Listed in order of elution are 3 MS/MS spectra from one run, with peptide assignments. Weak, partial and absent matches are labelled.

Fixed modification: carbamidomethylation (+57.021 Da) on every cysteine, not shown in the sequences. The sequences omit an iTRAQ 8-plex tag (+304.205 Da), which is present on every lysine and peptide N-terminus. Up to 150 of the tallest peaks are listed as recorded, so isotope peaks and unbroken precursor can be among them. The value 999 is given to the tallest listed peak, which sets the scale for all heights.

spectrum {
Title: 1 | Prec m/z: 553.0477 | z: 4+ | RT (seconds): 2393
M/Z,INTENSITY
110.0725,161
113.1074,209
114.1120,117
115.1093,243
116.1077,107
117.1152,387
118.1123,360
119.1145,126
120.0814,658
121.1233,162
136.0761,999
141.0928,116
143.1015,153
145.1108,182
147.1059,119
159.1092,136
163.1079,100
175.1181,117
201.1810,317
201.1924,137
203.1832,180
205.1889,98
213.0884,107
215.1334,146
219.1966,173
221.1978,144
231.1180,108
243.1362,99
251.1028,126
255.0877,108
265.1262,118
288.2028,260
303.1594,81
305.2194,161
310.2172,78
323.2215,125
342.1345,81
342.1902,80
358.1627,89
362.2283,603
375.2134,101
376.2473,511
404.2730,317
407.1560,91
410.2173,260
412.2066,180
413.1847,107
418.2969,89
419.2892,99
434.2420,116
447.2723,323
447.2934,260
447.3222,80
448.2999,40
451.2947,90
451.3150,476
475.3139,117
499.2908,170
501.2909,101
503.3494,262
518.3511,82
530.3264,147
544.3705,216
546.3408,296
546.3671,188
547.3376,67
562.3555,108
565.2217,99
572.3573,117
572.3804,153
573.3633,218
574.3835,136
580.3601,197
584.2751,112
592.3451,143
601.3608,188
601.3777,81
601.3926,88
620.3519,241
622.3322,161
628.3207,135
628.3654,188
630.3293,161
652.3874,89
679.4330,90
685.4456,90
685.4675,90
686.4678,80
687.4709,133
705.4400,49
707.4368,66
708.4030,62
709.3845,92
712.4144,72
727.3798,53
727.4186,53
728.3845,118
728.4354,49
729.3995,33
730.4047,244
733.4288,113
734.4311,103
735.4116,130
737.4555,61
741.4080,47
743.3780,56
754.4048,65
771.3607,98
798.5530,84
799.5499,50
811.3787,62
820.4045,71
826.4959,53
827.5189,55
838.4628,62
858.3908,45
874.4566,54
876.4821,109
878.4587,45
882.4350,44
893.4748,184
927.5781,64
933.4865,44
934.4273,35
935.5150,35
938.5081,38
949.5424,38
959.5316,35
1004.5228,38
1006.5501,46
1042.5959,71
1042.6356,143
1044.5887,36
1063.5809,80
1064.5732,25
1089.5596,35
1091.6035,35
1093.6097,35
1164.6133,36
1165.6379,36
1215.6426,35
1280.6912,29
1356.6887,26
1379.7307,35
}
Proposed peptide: unidentified

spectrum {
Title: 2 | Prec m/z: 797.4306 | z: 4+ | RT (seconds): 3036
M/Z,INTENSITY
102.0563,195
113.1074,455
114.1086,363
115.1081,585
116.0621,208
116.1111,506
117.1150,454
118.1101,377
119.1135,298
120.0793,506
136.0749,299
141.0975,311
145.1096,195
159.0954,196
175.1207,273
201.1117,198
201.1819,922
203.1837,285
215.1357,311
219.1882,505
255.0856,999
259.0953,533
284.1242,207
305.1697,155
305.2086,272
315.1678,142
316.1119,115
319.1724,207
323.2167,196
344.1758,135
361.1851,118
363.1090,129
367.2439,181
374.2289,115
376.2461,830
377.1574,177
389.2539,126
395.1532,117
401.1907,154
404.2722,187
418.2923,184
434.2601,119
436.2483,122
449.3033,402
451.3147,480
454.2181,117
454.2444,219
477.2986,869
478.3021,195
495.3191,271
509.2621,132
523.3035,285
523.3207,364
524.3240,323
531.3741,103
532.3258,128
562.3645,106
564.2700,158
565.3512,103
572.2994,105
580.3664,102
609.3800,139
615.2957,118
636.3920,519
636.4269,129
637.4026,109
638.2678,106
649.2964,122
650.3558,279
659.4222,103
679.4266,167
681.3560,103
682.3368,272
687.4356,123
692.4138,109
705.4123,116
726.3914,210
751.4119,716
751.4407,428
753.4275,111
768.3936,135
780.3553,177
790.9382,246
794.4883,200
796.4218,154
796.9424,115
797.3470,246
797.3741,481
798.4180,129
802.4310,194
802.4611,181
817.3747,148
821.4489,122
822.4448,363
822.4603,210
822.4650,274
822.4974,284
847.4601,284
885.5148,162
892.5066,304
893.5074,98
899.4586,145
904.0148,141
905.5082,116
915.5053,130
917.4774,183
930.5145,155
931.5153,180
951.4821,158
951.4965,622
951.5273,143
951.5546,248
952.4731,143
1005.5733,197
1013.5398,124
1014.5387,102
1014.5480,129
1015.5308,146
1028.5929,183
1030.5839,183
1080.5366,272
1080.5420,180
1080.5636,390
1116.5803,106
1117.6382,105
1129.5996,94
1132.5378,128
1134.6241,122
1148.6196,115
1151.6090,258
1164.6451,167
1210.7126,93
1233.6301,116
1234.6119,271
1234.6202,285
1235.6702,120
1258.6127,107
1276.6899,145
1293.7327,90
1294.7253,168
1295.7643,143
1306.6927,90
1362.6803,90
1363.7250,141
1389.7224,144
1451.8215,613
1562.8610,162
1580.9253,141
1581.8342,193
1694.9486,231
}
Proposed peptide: AFIDAEEATELLEPLRAPNSYTK [98%]
Modified residues: only the fixed ones
Fragment ions: 451.3147 = y1, 802.4611 = y4, 1013.5398 = y6, 376.2461 = b1, 523.3207 = b2, 636.3920 = b3, 751.4407 = b4, 822.4650 = b5, 951.4965 = b6, 1080.5420 = b7, 1151.6090 = b8, 899.4586 = y5-NH3, 1562.8610 = y11-NH3, 1234.6202 = b9-H2O, 495.3191 = a2, 316.1119 = internal DAE, 367.2439 = internal PLR, 136.0749 = imm(Y), 305.2086 = whole tag, 113.1074 = tag reporter, 114.1086 = tag reporter, 115.1081 = tag reporter, 116.1111 = tag reporter, 117.1150 = tag reporter, 118.1101 = tag reporter, 119.1135 = tag reporter, 1014.5387 = y6 isotope, 1014.5480 = y6 isotope

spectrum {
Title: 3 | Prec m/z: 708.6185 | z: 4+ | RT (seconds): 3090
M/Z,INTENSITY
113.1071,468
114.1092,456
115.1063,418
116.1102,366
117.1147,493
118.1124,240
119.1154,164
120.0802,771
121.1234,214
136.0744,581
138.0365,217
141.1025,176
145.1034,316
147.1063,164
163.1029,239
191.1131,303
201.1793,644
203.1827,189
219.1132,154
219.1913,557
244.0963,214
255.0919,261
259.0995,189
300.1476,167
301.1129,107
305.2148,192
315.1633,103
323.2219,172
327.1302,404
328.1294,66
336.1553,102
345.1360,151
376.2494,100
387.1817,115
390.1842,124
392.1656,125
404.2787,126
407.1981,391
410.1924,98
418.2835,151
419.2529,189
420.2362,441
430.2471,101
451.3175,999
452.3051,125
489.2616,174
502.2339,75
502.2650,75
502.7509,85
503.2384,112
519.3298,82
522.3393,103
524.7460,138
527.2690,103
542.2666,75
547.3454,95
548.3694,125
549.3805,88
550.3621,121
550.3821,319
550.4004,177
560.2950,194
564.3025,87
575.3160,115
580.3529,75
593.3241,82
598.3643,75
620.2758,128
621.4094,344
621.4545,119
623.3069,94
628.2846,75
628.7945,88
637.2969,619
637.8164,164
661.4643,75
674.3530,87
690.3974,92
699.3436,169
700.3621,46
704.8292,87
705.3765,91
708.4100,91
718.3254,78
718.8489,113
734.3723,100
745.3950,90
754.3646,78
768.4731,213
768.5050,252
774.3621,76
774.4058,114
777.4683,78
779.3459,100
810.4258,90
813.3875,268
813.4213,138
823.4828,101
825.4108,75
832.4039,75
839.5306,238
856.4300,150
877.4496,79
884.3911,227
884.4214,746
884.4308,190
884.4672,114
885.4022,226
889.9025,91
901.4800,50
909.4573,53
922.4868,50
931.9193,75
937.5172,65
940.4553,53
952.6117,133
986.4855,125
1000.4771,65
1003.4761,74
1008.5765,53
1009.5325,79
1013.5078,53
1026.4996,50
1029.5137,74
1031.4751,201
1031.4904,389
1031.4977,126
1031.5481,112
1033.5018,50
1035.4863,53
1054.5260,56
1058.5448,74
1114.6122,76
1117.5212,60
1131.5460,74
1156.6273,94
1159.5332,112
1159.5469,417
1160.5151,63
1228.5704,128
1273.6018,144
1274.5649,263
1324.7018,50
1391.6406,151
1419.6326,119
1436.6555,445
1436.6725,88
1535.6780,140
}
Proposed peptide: unidentified

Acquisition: Taxon: Arachis hypogaea. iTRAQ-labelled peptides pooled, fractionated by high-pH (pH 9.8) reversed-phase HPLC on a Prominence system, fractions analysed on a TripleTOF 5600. Conditions of this sample: run type: fraction series; material: shell; extract: high-pH reversed-phase peptide fraction; itraq channels: mixed treatment conditions. Enzyme: trypsin. Data acquired on TripleTOF 5600.